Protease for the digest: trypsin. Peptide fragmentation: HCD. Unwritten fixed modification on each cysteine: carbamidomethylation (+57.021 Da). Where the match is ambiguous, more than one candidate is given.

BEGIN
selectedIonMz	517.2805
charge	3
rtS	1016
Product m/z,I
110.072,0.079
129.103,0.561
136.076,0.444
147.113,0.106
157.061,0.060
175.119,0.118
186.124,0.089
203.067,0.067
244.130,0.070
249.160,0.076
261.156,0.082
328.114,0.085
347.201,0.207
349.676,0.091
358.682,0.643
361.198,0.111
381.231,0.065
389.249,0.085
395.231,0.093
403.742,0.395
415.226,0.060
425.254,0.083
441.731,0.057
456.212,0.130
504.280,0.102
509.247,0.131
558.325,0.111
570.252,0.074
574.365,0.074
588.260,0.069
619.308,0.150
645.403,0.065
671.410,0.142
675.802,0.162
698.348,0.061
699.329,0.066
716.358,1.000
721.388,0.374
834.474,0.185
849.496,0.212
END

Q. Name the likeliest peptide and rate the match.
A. KKTEAYLPDDKNK, high, 99%

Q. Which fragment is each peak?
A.
- 716.358: y6
- 358.682: y6 2+
- 129.103: b2 2+
- 136.076: Imm-Y
- 721.388: b6
- 834.474: b7
- 619.308: y5
- 456.212: internal PDDK
- 558.325: b5
- 361.198: b6 2+
- 147.113: y1
- 504.280: y4
- 349.676: y6-H2O 2+
- 389.249: y3
- 328.114: internal PDD
- 261.156: y2
- 570.252: internal PDDKN
- 244.130: y2-NH3
- 699.329: y6-NH3
- 698.348: y6-H2O
- 415.226: y7 2+

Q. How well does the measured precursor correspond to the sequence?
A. Taking 517.2789 as the calculated m/z, the error equals +3.2 ppm.

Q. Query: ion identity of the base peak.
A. m/z 716.358 = y6; the last 6 residues (PDDKNK), charge 1+.

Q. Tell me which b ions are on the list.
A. b2, b5, b6 and b7.